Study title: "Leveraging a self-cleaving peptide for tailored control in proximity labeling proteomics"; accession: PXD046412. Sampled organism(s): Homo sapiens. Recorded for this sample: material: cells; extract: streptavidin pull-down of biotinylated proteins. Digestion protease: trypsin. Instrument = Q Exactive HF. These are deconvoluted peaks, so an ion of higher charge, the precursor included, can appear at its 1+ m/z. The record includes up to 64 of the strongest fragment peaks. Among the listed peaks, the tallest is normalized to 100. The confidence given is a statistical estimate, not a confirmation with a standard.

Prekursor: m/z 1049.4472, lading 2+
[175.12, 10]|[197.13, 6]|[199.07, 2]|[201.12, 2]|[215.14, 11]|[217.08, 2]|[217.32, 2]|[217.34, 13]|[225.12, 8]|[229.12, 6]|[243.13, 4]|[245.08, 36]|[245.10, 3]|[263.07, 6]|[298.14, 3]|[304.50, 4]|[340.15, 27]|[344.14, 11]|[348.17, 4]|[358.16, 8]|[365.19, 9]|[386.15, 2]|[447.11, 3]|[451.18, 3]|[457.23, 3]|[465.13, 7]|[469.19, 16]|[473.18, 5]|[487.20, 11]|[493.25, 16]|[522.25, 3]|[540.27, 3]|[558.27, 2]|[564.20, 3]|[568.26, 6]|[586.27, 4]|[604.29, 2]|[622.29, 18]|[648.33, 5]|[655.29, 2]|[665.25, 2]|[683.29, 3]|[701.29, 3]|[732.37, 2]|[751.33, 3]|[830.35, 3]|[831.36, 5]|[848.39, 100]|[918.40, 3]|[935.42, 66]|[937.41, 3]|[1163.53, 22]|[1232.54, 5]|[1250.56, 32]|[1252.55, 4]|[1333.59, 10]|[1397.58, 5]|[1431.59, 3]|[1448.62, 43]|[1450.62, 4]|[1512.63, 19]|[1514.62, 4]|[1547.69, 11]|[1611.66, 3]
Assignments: [(175.12, "y1"), (365.19, "y2"), (493.25, "y3"), (622.29, "y4"), (751.33, "y5"), (848.39, "y6"), (935.42, "y7"), (1163.53, "y9"), (1250.56, "y10"), (1512.63, "y12"), (243.13, "b2"), (358.16, "b3"), (487.20, "b4"), (586.27, "b5"), (701.29, "b6"), (348.17, "y2-NH3"), (604.29, "y4-H2O"), (831.36, "y6-NH3"), (1232.54, "y10-H2O"), (1333.59, "y11-CH4SO"), (1448.62, "y12-CH4SO"), (1547.69, "y13-CH4SO"), (225.12, "b2-H2O"), (340.15, "b3-H2O"), (469.19, "b4-H2O"), (568.26, "b5-H2O"), (683.29, "b6-H2O"), (215.14, "a2"), (558.27, "a5"), (201.12, "internal LS"), (217.08, "internal DE-CO"), (229.12, "internal LD"), (245.08, "internal DE"), (263.07, "internal DM(ox)"), (344.14, "internal DEV"), (457.23, "internal LDEV"), (465.13, "internal DM(ox)SD")]
Assignment: ELDEVDM(ox)SDLSPEEQW(kyn)R
Confidence: 0.90
Alternatives: none close
Modified residues: oxidation on M7 and oxidation to kynurenine on W16
Monoisotopic mass: 2096.8844 Da
Precursor error: -2.2 ppm
Cleavages seen: 14 of 16
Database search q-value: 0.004
Protein: E3 ubiquitin ligase RNF121 (RNF121, Q9H920)